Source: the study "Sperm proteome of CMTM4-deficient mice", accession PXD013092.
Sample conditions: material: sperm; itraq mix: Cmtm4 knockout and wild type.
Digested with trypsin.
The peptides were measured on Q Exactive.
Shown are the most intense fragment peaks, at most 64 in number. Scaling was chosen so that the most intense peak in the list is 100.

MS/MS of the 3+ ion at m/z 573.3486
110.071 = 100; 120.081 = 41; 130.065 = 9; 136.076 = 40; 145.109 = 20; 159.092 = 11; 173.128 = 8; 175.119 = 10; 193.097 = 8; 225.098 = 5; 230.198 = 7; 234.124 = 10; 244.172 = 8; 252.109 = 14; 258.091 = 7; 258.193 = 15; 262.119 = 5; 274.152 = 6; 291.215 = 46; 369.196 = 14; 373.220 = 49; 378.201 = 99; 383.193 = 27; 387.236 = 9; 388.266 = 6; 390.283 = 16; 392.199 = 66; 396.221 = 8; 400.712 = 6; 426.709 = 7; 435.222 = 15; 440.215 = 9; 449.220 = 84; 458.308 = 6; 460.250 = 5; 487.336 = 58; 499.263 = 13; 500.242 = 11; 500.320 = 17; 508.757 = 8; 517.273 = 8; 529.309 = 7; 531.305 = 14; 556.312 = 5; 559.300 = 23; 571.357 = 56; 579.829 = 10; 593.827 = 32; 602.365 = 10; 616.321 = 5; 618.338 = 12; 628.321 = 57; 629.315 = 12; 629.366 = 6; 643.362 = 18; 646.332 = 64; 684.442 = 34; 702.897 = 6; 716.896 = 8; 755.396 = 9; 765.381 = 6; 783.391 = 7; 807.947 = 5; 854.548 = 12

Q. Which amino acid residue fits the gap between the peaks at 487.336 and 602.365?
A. The spacing of 115.029 matches aspartate (D), whose residue mass is 115.027.

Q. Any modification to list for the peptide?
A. Yes, it carries an iTRAQ 4-plex tag on the N-terminus and an iTRAQ 4-plex tag on K13.

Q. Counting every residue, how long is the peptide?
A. Length: 13 residues.

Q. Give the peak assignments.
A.
136.076 → immonium Y
145.109 → tag ion
244.172 → y(3)++
274.152 → b(1)
291.215 → y(1)
387.236 → b(2)
390.283 → y(2)
487.336 → y(3)
500.320 → b(3)
571.357 → b(4)
602.365 → y(4)
684.442 → b(5)
854.548 → b(7)

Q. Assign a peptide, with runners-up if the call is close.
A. (itraq4)-EILALIGYVDPVK(itraq4) (almost certain)

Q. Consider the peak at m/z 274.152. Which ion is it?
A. At m/z 274.152: b(1), corresponding to the first residue (E), charge 1+.